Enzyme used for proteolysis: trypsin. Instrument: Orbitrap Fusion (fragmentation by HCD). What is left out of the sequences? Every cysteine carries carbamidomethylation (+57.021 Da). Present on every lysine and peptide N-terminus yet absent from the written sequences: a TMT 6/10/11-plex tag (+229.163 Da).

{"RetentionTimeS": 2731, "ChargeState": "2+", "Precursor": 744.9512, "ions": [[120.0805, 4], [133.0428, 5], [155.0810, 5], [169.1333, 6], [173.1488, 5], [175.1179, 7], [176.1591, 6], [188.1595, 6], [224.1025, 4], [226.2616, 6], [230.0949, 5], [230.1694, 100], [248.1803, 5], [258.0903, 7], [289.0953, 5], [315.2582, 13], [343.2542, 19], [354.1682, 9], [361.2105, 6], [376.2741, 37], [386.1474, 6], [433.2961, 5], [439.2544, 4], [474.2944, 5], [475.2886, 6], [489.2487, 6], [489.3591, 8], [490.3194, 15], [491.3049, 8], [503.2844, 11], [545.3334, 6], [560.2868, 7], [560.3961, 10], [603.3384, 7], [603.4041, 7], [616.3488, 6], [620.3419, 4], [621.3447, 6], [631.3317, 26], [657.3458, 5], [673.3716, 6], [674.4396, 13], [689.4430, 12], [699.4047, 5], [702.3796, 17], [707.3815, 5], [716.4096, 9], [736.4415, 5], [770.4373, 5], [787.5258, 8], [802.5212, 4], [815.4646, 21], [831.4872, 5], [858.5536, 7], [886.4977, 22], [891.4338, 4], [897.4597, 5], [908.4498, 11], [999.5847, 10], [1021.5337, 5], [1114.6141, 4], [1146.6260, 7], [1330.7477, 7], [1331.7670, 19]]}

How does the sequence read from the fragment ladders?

The uncharged mass of the precursor at m/z 744.9512 (2+) is 1487.888 Da.

y ladder (C-terminus first), start = water + proton (19.018):
y1 376.2741: +357.2563 = K(+229.16)
y2 490.3194: +114.0453 = N
y3 603.4041: +113.0847 = L/I
y4 674.4396: +71.0355 = A
y5 787.5258: +113.0862 = L/I
y6 858.5536: +71.0278 = A
From: last y ion; to: whole peptide (MH+); difference: 630.34 = unidentified residues

From the N-terminus, the b series, with one proton (1.007) as its origin:
b1 343.2542: +342.2469 = L/I with the terminal +229.16
b2 503.2844: +160.0302 = C(+57.02)
b4 702.3796: +199.0952 = possibly A + Q (order not shown)
b5 815.4646: +113.0850 = L/I
b6 886.4977: +71.0331 = A
b7 999.5847: +113.0870 = L/I
Last b ion to MH+ minus water: 471.30 = possibly K(+229.16) + N (order not shown)

Given the precursor mass, the b ion at 503.2844 and the y ion at 858.5536 break bonds that are 128.06 apart: Q

Sequence matched: LCQALAINK (theoretical mass 1487.890 Da). The steps do not tell L from I, so the letters chosen there are not shown by the ladders.

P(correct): 0.99
Fragment ions: immonium C(cam) 133.04; tag ion 230.17; a1 315.26; b1 343.25; y1 376.27; a2 475.29; y2 490.32; b2 503.28; a3 603.34; y3 603.40; y4 674.44; b4 702.38; parent-NH3++ 736.44; y5 787.53; b5 815.46; y6 858.55; b6 886.50; b7 999.58